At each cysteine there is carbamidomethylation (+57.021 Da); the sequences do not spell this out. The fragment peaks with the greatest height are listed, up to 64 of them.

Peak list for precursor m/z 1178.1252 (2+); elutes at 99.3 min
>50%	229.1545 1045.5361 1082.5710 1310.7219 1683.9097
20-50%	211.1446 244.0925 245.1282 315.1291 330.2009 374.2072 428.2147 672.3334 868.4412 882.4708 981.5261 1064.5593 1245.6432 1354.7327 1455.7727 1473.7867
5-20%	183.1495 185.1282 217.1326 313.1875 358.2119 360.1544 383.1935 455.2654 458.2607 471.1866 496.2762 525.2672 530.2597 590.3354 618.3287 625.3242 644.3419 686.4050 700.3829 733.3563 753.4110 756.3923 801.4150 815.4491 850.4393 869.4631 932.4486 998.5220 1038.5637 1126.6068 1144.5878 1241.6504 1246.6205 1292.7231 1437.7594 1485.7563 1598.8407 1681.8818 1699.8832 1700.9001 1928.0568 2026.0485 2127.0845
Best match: LAQDPFPLYPGEVLEKDITPL
Conf.: very strong, 99%
Not ruled out: none found
Chemical formula: C111H171N23O33
Error: -2.2 ppm
Bond coverage: 11 of 20
Protein: Major vault protein (MVP, Q14764)
Peak annotations: b2 185.13, y2-H2O 211.14, internal PF-CO 217.13, y2 229.15, internal QD 244.09, internal PF 245.13, b3 313.19, internal AQD 315.13, y3 330.20, internal FPL 358.21, internal DPF 360.15, internal PLY 374.21, internal PGEV 383.19, b4 428.21, internal PFPL 455.27, internal KDIT 458.26, internal PGEVL 496.28, b5 525.27, internal PFPLY 618.33, a6 644.34, b6 672.33, y6 686.41, y7 815.45, b8 882.47, b9 1045.54, y12-H2O 1292.72, y12 1310.72, y13-H2O 1455.77, y13 1473.79, y15 1683.91, y17 1928.06, b18 2026.05, b19 2127.08

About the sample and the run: The sample under study is from Homo sapiens. Conditions of this sample: material: lung tissue; clinical group: lung adenocarcinoma tumor; method: nanoLC-MS/MS, Q Exactive Plus, data-dependent, label-free. The data were collected using HCD fragmentation.